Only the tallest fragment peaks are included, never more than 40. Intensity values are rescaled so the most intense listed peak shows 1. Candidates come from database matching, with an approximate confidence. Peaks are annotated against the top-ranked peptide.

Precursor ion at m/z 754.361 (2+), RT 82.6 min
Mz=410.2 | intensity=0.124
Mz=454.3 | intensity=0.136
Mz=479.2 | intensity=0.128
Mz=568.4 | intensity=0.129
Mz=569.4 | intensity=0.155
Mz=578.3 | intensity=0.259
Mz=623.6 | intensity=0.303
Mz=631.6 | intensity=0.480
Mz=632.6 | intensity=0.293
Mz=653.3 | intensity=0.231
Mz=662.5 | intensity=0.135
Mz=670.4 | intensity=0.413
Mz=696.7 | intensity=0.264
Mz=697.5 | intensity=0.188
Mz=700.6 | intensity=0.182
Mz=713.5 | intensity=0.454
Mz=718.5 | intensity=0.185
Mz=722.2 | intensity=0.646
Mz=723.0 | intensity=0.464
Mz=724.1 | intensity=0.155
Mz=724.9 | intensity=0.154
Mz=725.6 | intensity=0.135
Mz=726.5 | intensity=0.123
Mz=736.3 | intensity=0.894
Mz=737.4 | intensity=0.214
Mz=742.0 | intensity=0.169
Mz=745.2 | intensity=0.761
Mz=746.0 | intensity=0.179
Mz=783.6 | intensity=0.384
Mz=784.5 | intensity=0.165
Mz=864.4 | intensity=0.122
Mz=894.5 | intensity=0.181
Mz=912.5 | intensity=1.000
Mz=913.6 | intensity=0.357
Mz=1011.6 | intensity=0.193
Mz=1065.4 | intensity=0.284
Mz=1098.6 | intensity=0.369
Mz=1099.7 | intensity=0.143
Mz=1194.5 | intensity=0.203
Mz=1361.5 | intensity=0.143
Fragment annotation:
y8 912.5
parent-H2O++ 745.2
y6 670.4
y7 783.6
y10 1098.6
y8 iso1 913.6
y11++ 623.6
b5-H2O 578.3
y9 1011.6
y8-H2O 894.5
y7 iso1 784.5
y5 569.4
y10 iso1 1099.7
y4 454.3
b4-H2O 479.2
b3 410.2
Likeliest peptide: DFM[+15.9949]SVELTDGHIK
Match confidence: 99%
Runners-up: none found
Modified residues: oxidation on M3
Formula: C65H102N16O23S
Matched intensity: 44%
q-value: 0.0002
Order taken from the database: D1-F2, G10-K13

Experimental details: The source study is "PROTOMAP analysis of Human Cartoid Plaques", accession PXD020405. Material from Homo sapiens was analysed. Protease: trypsin. These are CID spectra. Expect fragment mass errors of up to 0.5 m/z.